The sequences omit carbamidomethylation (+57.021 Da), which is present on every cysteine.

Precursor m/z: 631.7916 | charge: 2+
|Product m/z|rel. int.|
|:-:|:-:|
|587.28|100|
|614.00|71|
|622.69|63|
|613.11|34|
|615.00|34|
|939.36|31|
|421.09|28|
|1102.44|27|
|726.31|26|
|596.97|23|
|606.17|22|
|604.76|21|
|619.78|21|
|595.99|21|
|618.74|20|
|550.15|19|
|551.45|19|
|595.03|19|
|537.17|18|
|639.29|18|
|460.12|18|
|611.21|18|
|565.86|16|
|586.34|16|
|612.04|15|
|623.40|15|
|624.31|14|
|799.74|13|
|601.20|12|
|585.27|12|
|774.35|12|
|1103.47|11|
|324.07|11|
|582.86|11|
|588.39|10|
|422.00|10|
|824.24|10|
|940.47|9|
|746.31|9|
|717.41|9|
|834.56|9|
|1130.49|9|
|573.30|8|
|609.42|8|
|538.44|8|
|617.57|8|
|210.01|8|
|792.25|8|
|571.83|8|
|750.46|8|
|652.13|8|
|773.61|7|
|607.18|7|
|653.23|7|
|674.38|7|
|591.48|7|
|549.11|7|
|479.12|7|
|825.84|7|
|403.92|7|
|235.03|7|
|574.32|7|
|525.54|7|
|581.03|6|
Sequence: IEMYSPAFYAA, 99%
Modifications: none; Chemical formula: C60H83N11O17S; Calculated monoisotopic mass: 1261.5689 Da; Backbone bonds with an ion: 5 of 10; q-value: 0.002; Cleavage: one end was not made by the enzyme
Fragment annotation: 324.07 (y3) | 639.29 (y6) | 726.31 (y7) | 537.17 (b4) | 792.25 (b7) | 939.36 (b8) | 1102.44 (b9) | 606.17 (b5-H2O) | 774.35 (b7-H2O) | 622.69 (precursor-H2O++) | 607.18 (b5-H2O 13C) | 940.47 (b8 13C) | 1103.47 (b9 13C)

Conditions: The peptides result from digestion with trypsin. Fragmentation was carried out by CID. Expect fragment mass errors of up to 0.5 m/z.